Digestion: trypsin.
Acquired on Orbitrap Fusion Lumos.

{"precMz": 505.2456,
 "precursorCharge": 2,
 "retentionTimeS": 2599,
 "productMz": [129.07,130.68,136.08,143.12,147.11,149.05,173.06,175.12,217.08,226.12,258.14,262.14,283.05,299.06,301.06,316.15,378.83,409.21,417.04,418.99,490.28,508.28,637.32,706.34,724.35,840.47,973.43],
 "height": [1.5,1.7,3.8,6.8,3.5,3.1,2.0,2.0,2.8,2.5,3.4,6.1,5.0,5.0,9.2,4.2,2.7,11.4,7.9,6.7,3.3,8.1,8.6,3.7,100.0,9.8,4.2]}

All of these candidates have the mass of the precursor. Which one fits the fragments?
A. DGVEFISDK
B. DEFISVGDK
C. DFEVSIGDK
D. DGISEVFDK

Option D. Ion matches (b and y): 3 for A, 2 for B, 2 for C and 7 for D.

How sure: confident
Peak identities:
m/z 147.11: y1
m/z 173.06: b2
m/z 217.08: int. SE
m/z 258.14: a3
m/z 262.14: y2
m/z 316.15: int. SEV
m/z 409.21: y3
m/z 508.28: y4
m/z 637.32: y5
m/z 706.34: y6-H2O
m/z 724.35: y6